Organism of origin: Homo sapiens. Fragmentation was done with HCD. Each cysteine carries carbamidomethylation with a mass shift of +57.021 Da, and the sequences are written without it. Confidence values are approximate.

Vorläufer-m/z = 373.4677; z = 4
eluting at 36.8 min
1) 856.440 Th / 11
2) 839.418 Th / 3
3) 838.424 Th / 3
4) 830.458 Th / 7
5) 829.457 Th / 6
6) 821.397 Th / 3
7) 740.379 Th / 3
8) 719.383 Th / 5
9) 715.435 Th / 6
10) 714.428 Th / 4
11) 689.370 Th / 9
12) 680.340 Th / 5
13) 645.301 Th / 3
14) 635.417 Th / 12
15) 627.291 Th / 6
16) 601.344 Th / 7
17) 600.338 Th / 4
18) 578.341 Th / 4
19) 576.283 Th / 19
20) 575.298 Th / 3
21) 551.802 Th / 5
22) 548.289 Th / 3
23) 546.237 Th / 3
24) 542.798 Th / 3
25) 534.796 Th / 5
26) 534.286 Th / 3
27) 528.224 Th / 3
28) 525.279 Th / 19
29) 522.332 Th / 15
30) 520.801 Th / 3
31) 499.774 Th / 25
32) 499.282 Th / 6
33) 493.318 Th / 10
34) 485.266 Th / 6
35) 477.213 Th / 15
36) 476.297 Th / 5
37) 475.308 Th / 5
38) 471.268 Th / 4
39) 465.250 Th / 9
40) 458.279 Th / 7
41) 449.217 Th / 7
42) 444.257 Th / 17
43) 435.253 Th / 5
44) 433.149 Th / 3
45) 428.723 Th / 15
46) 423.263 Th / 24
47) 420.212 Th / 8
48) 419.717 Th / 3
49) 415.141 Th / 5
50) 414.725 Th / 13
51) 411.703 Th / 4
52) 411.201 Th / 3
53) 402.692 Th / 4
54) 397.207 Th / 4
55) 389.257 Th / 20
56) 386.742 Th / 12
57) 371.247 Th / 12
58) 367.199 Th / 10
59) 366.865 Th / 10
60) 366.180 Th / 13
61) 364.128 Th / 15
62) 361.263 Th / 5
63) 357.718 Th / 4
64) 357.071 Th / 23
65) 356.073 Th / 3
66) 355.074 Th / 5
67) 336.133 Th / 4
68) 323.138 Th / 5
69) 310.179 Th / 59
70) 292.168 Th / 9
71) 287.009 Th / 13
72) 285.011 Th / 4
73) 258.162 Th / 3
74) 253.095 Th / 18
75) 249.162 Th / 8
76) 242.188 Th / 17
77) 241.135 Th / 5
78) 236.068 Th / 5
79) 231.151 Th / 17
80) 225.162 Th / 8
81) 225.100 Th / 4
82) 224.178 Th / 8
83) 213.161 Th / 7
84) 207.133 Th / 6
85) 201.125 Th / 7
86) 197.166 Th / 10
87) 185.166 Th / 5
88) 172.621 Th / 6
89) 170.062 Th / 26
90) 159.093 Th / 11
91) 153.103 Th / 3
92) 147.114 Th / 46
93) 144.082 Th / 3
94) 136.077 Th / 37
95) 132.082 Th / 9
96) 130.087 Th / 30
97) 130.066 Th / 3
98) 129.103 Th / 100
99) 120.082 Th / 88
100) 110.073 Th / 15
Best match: KLFSQDHLVIYK
How sure: 0.99
Competing matches: none close
Modifications: none | Elemental formula: C71H111N17O18 | Monoisotopic mass: 1489.8293 Da | Mass error: +8.3 ppm | Explained intensity: 63% | Protein match: ADP-ribose pyrophosphatase, mitochondrial (NUDT9, Q9BW91) | Protein's organism: Homo sapiens | Measured neutral mass: 1489.842 Da | Order not shown by the fragments: K1-L2, S4-Q5
Ions assigned:
- 110.07: Imm-H
- 120.08: Imm-F
- 129.10: y1-H2O
- 130.09: y1-NH3
- 136.08: Imm-Y
- 147.11: y1
- 185.17: internal LV-CO
- 213.16: internal LV
- 224.18: b2-H2O
- 225.10: internal DH-CO
- 225.16: b2-NH3
- 242.19: b2
- 253.10: internal DH
- 258.16: y6^3
- 292.17: y2-H2O
- 310.18: y2
- 361.26: a3
- 366.18: internal DHL
- 371.25: b3-H2O
- 386.74: y6^2
- 389.26: b3
- 419.72: b7-H2O^2
- 420.21: b7-NH3^2
- 423.26: y3
- 428.72: b7^2
- 435.25: y7-H2O^2
- 444.26: y7^2
- 458.28: b4-H2O
- 465.25: internal DHLV
- 485.27: b8^2
- 499.28: y8-H2O^2
- 499.77: y8-NH3^2
- 522.33: y4
- 534.80: b9^2
- 542.80: y9-H2O^2
- 551.80: y9^2
- 635.42: y5
- 719.38: b6
- 838.42: b7-H2O
- 839.42: b7-NH3
- 856.44: b7